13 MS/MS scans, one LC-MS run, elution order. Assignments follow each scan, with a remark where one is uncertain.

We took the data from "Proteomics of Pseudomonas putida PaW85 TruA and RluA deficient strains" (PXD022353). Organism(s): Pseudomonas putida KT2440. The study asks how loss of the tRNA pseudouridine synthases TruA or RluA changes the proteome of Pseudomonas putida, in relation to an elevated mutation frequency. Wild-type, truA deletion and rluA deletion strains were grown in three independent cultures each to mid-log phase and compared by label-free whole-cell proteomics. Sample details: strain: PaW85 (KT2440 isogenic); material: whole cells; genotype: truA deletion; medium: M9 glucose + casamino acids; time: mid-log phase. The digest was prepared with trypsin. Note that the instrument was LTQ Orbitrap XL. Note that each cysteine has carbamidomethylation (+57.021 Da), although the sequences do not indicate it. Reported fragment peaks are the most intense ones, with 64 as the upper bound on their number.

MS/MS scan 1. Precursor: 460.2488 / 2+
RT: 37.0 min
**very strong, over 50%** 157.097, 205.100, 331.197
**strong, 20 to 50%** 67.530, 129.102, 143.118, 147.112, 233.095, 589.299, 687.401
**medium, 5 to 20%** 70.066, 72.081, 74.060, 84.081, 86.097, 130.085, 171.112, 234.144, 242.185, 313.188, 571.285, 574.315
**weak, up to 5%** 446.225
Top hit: TMLKDPSK - secure
Calculated monoisotopic mass: 918.4845 Da
Precursor mass error: -1.5 ppm
Matched peaks: 70.066 -> P immonium, 74.060 -> a(1), 84.081 -> K-NH3 immonium, 86.097 -> L/I immonium, 129.102 -> y(1)-H2O, 130.085 -> y(1)-NH3, 147.112 -> y(1), 205.100 -> a(2), 233.095 -> b(2), 234.144 -> y(2), 242.185 -> int(LK), 313.188 -> y(3)-H2O, 331.197 -> y(3), 446.225 -> y(4), 571.285 -> b(5)-H2O, 574.315 -> y(5), 589.299 -> b(5), 687.401 -> y(6)

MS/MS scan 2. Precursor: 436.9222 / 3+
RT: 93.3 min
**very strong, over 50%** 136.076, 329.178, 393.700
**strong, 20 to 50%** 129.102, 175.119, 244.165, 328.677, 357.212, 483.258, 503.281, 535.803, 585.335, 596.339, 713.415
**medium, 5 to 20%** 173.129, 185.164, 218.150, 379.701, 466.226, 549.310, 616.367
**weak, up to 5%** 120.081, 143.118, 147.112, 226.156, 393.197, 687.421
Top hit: KPEQLPLDAVAK - secure
Calculated monoisotopic mass: 1307.7449 Da
Precursor mass error: -0.1 ppm
Matched peaks: 129.102 -> y(1)-H2O, 147.112 -> y(1), 218.150 -> y(2), 226.156 -> b(2), 357.212 -> y(7)(2+), 466.226 -> b(4)-NH3, 483.258 -> b(4), 503.281 -> y(5), 596.339 -> b(5), 616.367 -> y(6), 713.415 -> y(7)

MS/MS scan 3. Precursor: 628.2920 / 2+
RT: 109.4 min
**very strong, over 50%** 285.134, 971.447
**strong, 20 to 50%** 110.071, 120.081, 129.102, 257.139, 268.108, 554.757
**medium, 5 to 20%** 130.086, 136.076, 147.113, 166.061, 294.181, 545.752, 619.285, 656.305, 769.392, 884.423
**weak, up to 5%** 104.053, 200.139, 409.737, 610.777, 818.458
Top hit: FHSDISGSMFK - secure
Calculated monoisotopic mass: 1254.5703 Da
Precursor mass error: -0.7 ppm
Matched peaks: 104.053 -> M immonium, 110.071 -> H immonium, 120.081 -> F immonium, 129.102 -> y(1)-H2O, 130.086 -> y(1)-NH3, 147.113 -> y(1), 257.139 -> a(2), 285.134 -> b(2), 294.181 -> y(2), 545.752 -> y(10)-H2O(2+), 554.757 -> y(10)(2+), 619.285 -> parent-H2O(2+), 656.305 -> y(6), 769.392 -> y(7), 884.423 -> y(8), 971.447 -> y(9)

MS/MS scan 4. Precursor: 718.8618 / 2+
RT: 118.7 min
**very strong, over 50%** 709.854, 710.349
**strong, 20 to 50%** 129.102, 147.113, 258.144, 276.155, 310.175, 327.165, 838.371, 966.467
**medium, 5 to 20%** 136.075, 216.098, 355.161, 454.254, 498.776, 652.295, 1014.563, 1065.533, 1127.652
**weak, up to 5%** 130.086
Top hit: QSGVVKWFNDEK - secure
Calculated monoisotopic mass: 1435.7096 Da
Precursor mass error: -0.4 ppm
Matched peaks: 129.102 -> y(1)-H2O, 130.086 -> y(1)-NH3, 147.113 -> y(1), 216.098 -> b(2), 258.144 -> y(2)-H2O, 276.155 -> y(2), 355.161 -> b(4)-NH3, 652.295 -> y(5), 709.854 -> parent-H2O(2+), 710.349 -> parent-NH3(2+), 838.371 -> y(6), 966.467 -> y(7), 1065.533 -> y(8)

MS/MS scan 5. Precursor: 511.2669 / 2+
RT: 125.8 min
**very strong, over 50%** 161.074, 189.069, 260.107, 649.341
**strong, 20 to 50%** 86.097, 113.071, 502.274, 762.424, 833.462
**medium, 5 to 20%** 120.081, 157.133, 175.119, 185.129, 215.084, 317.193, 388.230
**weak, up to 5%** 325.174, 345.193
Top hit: GMALFNAAAR - secure
Calculated monoisotopic mass: 1020.5175 Da
Precursor mass error: +1.7 ppm
Matched peaks: 86.097 -> L/I immonium, 120.081 -> F immonium, 157.133 -> int(AL-CO), 161.074 -> a(2), 175.119 -> y(1), 185.129 -> int(AL), 189.069 -> b(2), 260.107 -> b(3), 317.193 -> y(3), 325.174 -> y(6)(2+), 388.230 -> y(4), 502.274 -> y(5), 649.341 -> y(6), 762.424 -> y(7), 833.462 -> y(8)

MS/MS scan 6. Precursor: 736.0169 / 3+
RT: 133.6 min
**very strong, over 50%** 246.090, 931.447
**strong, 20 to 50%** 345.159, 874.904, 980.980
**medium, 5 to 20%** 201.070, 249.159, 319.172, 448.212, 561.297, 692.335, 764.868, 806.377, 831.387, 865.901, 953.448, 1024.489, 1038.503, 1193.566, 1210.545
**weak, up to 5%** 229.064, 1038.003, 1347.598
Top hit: MNVISAKDHGEAFNMLESGR - secure
Calculated monoisotopic mass: 2205.0307 Da
Precursor mass error: -0.8 ppm
Matched peaks: 229.064 -> b(2)-NH3, 246.090 -> b(2), 319.172 -> y(3), 345.159 -> b(3), 448.212 -> y(4), 561.297 -> y(5), 692.335 -> y(6), 806.377 -> y(7), 831.387 -> y(15)(2+), 865.901 -> y(16)-H2O(2+), 874.904 -> y(16)(2+), 931.447 -> y(17)(2+), 953.448 -> y(8), 980.980 -> y(18)(2+), 1024.489 -> y(9), 1038.003 -> y(19)(2+), 1210.545 -> y(11), 1347.598 -> y(12)

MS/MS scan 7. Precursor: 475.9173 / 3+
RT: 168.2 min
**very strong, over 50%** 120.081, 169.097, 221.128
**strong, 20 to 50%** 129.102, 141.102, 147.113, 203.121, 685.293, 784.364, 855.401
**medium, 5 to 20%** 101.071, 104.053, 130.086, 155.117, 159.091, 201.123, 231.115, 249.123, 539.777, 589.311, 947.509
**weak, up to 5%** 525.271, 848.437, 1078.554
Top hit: TFVMVDRPFWK - probable
Calculated monoisotopic mass: 1424.7275 Da
Precursor mass error: +1.8 ppm
Matched peaks: 104.053 -> M immonium, 120.081 -> F immonium, 129.102 -> y(1)-H2O, 130.086 -> y(1)-NH3, 147.113 -> y(1), 159.091 -> W immonium, 221.128 -> a(2), 231.115 -> b(2)-H2O, 249.123 -> b(2), 539.777 -> y(8)(2+), 589.311 -> y(9)(2+), 848.437 -> y(6), 947.509 -> y(7), 1078.554 -> y(8)

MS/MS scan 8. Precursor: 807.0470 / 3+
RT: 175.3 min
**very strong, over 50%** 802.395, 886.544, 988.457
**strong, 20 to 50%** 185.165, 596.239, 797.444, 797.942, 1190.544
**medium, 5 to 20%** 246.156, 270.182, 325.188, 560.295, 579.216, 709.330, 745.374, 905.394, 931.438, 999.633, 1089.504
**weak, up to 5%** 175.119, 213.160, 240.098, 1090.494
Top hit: VIGMGCWTPVQTTGEGGQWQAR - secure
Calculated monoisotopic mass: 2418.1209 Da
Precursor mass error: -0.7 ppm
Matched peaks: 175.119 -> y(1), 185.165 -> a(2), 213.160 -> b(2), 246.156 -> y(2), 270.182 -> b(3), 325.188 -> int(PVQ), 560.295 -> y(4), 745.374 -> y(6), 802.395 -> y(7), 905.394 -> b(8), 931.438 -> y(8), 988.457 -> y(9), 1089.504 -> y(10), 1190.544 -> y(11)

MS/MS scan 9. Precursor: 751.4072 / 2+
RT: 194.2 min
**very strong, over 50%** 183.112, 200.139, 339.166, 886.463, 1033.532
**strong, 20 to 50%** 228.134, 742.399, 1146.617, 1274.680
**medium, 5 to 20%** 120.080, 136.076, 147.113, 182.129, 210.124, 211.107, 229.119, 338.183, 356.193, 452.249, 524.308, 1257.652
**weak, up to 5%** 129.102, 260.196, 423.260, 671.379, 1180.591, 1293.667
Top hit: QVQLFSQFTYIK - secure
Calculated monoisotopic mass: 1500.7977 Da
Precursor mass error: +1.5 ppm
Matched peaks: 120.080 -> F immonium, 129.102 -> y(1)-H2O, 136.076 -> Y immonium, 147.113 -> y(1), 200.139 -> a(2), 210.124 -> b(2)-H2O, 211.107 -> b(2)-NH3, 228.134 -> b(2), 260.196 -> y(2), 338.183 -> b(3)-H2O, 339.166 -> b(3)-NH3, 356.193 -> b(3), 423.260 -> y(3), 452.249 -> b(4)-NH3, 524.308 -> y(4), 671.379 -> y(5), 742.399 -> parent-H2O(2+), 886.463 -> y(7), 1033.532 -> y(8), 1146.617 -> y(9), 1257.652 -> y(10)-NH3, 1274.680 -> y(10)

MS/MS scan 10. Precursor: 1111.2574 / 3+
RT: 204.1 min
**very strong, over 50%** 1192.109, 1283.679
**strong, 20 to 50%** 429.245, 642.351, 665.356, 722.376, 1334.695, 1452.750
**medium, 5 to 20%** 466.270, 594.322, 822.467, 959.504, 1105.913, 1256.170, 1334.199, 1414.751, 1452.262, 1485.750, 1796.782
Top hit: (-17.03)-QLIQQAGVKPGTEITLWAMPVQRPYNPNAK - uncertain; (-17.03)-QLLQQAGVKPGTEITLWAMPVQRPYNPNAK - uncertain
These differ only by I and L, which have the same mass.
Matched peaks (top candidate): 429.245 -> y(4), 466.270 -> b(4), 594.322 -> b(5), 642.351 -> y(11)(2+), 665.356 -> b(6), 722.376 -> b(7), 822.467 -> b(16)-NH3(2+), 959.504 -> y(8), 1192.109 -> y(21)(2+), 1256.170 -> y(22)(2+), 1283.679 -> y(11), 1334.199 -> y(24)(2+), 1334.695 -> y(24)(2+) isotope, 1414.751 -> y(12), 1452.262 -> b(26)(2+), 1485.750 -> y(13)

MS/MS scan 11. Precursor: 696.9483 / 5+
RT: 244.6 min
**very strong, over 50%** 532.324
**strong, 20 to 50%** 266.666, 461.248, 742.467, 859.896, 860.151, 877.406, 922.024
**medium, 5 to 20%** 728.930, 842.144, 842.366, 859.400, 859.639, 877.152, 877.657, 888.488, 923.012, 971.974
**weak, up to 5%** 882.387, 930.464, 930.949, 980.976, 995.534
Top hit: ADKDPEDALQSLKDFSVTYQAATDEPLPLFR - uncertain
Matched peaks: 266.666 -> y(4)(2+), 532.324 -> y(4), 742.467 -> y(6), 842.366 -> b(8), 930.464 -> b(17)(2+), 971.974 -> b(18)-H2O(2+), 980.976 -> b(18)(2+)

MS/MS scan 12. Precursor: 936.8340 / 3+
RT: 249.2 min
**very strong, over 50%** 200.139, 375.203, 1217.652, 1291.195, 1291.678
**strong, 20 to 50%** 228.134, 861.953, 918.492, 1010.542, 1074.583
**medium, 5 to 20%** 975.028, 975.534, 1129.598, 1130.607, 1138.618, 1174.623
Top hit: NLFSAQQALIGDRLSQLTSEVNLYK - probable
Calculated monoisotopic mass: 2807.4818 Da
Precursor mass error: -0.6 ppm
Matched peaks: 200.139 -> a(2), 228.134 -> b(2), 375.203 -> b(3), 861.953 -> y(15)(2+), 918.492 -> y(16)(2+), 975.028 -> y(17)(2+), 975.534 -> y(17)(2+) isotope, 1010.542 -> y(18)(2+), 1074.583 -> y(19)(2+), 1129.598 -> y(20)-H2O(2+), 1138.618 -> y(20)(2+), 1217.652 -> y(22)(2+), 1291.195 -> y(23)(2+)

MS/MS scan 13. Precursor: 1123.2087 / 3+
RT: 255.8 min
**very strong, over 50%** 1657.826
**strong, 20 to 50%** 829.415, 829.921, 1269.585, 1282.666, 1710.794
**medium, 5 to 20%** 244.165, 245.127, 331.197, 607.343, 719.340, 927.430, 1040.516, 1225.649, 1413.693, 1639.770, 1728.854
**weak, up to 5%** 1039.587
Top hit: GHGFSAQELLGGDPAMAAPFMGGEFATIYLSPK - probable
Calculated monoisotopic mass: 3366.6053 Da
Precursor mass error: -0.3 ppm
Matched peaks: 244.165 -> y(2), 245.127 -> int(PF), 331.197 -> y(3), 607.343 -> y(5), 719.340 -> b(15)(2+), 829.415 -> y(15)(2+), 829.921 -> y(15)(2+) isotope, 927.430 -> b(9), 1039.587 -> y(9), 1040.516 -> b(10), 1225.649 -> y(11), 1269.585 -> b(13), 1282.666 -> y(12), 1413.693 -> y(13), 1639.770 -> b(17), 1657.826 -> y(15), 1710.794 -> b(18), 1728.854 -> y(16)